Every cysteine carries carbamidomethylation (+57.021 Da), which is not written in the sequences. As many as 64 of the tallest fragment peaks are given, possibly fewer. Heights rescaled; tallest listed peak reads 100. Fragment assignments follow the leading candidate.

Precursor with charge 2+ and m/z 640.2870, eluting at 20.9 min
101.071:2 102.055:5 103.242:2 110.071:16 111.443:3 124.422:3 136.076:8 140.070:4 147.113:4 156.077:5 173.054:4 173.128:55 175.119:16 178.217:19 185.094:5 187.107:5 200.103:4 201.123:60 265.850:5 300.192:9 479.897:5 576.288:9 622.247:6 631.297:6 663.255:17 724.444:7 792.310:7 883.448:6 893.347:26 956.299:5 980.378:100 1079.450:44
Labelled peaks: 175.119 (y1 +R) | 663.255 (y5) | 893.347 (y7 +TE) | 980.378 (y8 +S) | 1079.450 (y9 +V) | 201.123 (b2 +SL) | 300.192 (b3 +V) | 173.128 (a2) | 187.107 (int(VS)) | 102.055 (imm. E)
Plausible peptides:
1) SLVSTEDEEDR: high
Mods: none
Molecular formula: C50H82N14O25
Theoretical neutral mass: 1278.5576 Da
Bond coverage: 5 of 10
Neutral mass: 1278.559 Da
Specificity: one end was not made by the enzyme

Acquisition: The sample: run type: standard; material: synthetic tryptic peptide pool. Acquisition details: instrument Orbitrap Fusion ETD, fragmentation HCD. The sample consists of synthetic peptides.